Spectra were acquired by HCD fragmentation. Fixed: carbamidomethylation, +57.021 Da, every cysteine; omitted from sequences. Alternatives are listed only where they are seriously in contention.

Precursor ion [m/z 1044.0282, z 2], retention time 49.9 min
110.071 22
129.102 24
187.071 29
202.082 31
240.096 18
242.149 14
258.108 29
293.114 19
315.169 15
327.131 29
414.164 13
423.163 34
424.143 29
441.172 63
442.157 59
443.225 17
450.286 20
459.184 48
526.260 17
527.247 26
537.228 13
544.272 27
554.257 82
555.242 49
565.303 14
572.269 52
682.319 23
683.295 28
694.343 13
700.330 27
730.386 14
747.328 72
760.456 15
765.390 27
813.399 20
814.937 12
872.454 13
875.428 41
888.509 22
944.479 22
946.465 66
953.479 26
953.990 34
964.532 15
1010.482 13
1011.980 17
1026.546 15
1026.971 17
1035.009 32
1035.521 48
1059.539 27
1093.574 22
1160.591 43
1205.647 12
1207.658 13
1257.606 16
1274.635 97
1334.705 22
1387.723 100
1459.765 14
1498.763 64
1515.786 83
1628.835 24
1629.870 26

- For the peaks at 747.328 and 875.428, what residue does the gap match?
  The residue mass of lysine (K) is 128.095, which matches the gap of 128.100.

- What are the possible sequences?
  - EGASNIQLNTIAKHIDAEY	0.99

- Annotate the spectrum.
  imm(H) at 110.071, b2 at 187.071, int(SN) at 202.082, b3-H2O at 240.096, int(IQ) at 242.149, b3 at 258.108, y2-H2O at 293.114, int(SNI) at 315.169, b4-H2O at 327.131, b5-H2O at 441.172, b5-NH3 at 442.157, int(SNIQ) at 443.225, int(IAKH) at 450.286, b5 at 459.184, a6 at 544.272, b6-H2O at 554.257, b6-NH3 at 555.242, b6 at 572.269, b7-H2O at 682.319, b7-NH3 at 683.295, b7 at 700.330, b14-H2O 2+ at 730.386, y6 at 747.328, b8 at 813.399, y14 2+ at 814.937, y7 at 875.428, b18-H2O 2+ at 944.479, y8 at 946.465, b18 2+ at 953.479, b10-H2O at 1010.482, prec-H2O 2+ at 1035.009, prec-NH3 2+ at 1035.521, y9 at 1059.539, y10 at 1160.591, y11-NH3 at 1257.606, y11 at 1274.635, y12 at 1387.723, b14-H2O at 1459.765, y13-NH3 at 1498.763, y13 at 1515.786, y14 at 1628.835

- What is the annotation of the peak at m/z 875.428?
  The ion y7 accounts for m/z 875.428: the last 7 residues (KHIDAEY), charge 1+.